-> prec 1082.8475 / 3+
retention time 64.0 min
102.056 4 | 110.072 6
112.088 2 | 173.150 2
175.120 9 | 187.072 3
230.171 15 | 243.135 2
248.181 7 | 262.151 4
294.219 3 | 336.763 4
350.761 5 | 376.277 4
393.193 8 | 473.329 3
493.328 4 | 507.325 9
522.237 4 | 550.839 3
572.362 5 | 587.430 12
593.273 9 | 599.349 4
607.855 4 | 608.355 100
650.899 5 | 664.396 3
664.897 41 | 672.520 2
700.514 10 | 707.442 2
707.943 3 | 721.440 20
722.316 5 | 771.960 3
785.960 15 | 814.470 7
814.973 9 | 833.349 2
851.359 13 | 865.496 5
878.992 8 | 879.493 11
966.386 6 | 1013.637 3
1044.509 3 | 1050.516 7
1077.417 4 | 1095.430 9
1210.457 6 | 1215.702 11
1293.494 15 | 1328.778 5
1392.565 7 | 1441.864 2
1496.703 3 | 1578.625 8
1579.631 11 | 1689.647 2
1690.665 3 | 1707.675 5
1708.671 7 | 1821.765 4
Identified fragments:
- 102.056: imm. E
- 112.088: imm. R-NH3
- 175.120: y1
- 187.072: int. EG
- 230.171: whole tag
- 243.135: int. LE
- 262.151: y2
- 294.219: b1^2
- 350.761: b2^2
- 393.193: y3
- 507.325: b5^2
- 522.237: y4
- 550.839: b6^2
- 587.430: b1
- 593.273: y5
- 599.349: b7-H2O^2
- 608.355: b7^2
- 664.897: b8^2
- 672.520: a2
- 700.514: b2
- 721.440: b9^2
- 722.316: y6
- 785.960: b10^2
- 814.470: b11^2
- 814.973: b11^2 isotope
- 833.349: y7-H2O
- 851.359: y7
- 878.992: b12^2
- 879.493: b12^2 isotope
- 966.386: y8
- 1013.637: b5
- 1077.417: y9-H2O
- 1095.430: y9
- 1210.457: y10
- 1215.702: b7
- 1293.494: y11-H3PO4
- 1328.778: b8
- 1392.565: y12-H3PO4
- 1441.864: b9
- 1578.625: y14-H3PO4
- 1579.631: y14-H3PO4 isotope
- 1707.675: y15-H3PO4
- 1708.671: y15-H3PO4 isotope
Leading candidate: (+229.16)-K(+229.16)LPSESDLLEGEVT(+79.97)DEDEEAEMSR, 0.99
Mods: a TMT 6/10/11-plex tag on the N-terminus, a TMT 6/10/11-plex tag on K1 and phosphorylation on T14 | Matched intensity: 84% | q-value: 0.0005 | Source protein: Inactive phospholipase C-like protein 1 (Plcl1, Q3USB7) | Position in protein: 544-567 | Organism: Mus musculus

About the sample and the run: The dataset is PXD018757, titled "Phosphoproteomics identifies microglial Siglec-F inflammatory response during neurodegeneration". The biological material was derived from Mus musculus. Recorded for this sample: method: TMT labelled, phosphopeptide enrichment, LC-MS/MS. Protein digestion was performed with trypsin. Fragmented by HCD.